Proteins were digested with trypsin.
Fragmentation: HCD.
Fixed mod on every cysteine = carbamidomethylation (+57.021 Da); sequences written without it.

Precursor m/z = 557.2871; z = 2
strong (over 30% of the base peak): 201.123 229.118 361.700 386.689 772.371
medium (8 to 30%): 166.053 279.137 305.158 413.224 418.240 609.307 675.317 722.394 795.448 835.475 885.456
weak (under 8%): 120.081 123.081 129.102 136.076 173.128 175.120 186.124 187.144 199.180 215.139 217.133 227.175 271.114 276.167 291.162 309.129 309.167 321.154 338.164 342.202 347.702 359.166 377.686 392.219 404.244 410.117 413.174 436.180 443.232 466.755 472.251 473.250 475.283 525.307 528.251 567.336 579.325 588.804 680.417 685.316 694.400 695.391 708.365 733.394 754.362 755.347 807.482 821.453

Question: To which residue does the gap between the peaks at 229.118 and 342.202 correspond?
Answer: Gap 113.084: leucine or isoleucine (L/I), residue mass 113.084.

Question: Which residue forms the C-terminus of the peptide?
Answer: It is arginine (R).

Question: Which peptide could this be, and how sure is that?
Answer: N[Deamidated]ILPFDHTR
How sure: very high, 99%

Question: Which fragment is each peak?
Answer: y1 +R at 175.120 | y2 +T at 276.167 | y3 +H at 413.224 | y4 +D at 528.251 | y5 +F at 675.317 | y5^2 at 338.164 | y6 +P at 772.371 | y6^2 at 386.689 | y7 +L at 885.456 | y7^2 at 443.232 | b2 +N[Deamidated]I at 229.118 | b3 +L at 342.202 | y6-H2O at 754.362 | y6-NH3 at 755.347 | y6-H2O^2 at 377.686 | a2 at 201.123 | internal IL-CO at 199.180 | internal IL at 227.175 | imm. F at 120.081

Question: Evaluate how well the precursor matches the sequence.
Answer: The calculated m/z equals 557.2880; accordingly, the error equals -1.6 ppm.